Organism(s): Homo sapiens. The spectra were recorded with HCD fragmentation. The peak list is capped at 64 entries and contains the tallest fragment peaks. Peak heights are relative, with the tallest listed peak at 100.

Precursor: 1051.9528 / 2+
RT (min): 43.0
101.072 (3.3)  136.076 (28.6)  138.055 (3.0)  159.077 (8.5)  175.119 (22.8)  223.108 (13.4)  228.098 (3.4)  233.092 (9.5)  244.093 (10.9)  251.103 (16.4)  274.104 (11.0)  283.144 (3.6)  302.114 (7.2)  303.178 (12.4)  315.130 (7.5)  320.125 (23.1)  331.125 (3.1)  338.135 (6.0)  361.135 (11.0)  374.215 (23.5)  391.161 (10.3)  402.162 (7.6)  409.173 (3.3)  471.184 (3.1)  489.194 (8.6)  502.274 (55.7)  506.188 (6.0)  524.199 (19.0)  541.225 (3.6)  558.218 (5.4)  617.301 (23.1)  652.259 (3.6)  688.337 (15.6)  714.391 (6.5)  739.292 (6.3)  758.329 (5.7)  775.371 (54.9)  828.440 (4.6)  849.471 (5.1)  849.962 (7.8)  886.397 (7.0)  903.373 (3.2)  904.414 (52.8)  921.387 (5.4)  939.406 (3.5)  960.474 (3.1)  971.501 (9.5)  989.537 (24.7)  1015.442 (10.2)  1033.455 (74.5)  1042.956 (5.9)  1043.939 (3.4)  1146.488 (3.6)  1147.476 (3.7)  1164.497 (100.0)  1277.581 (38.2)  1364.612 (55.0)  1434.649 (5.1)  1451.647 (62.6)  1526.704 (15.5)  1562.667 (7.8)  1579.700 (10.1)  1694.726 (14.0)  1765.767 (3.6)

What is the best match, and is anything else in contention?
YSSADQSSLMEESADQAQR
Posterior probability: 0.99

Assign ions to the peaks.
  175.119 y1
  303.178 y2
  374.215 y3
  502.274 y4
  617.301 y5
  688.337 y6
  775.371 y7
  904.414 y8
  1033.455 y9
  1164.497 y10
  1277.581 y11
  1364.612 y12
  1451.647 y13
  1579.700 y14
  1694.726 y15
  1765.767 y16
  251.103 b2
  338.135 b3
  409.173 b4
  524.199 b5
  652.259 b6
  739.292 b7
  939.406 b9
  886.397 y8-H2O
  1015.442 y9-H2O
  1146.488 y10-H2O
  1147.476 y10-NH3
  1562.667 y14-NH3
  233.092 b2-H2O
  320.125 b3-H2O
  391.161 b4-H2O
  506.188 b5-H2O
  223.108 a2
  1042.956 precursor-H2O++
  159.077 internal SA
  244.093 internal DQ
  274.104 internal SAD
  315.130 internal ADQ
  331.125 internal DQS
  361.135 internal SSAD
  402.162 internal SADQ
  101.072 immonium Q
  136.076 immonium Y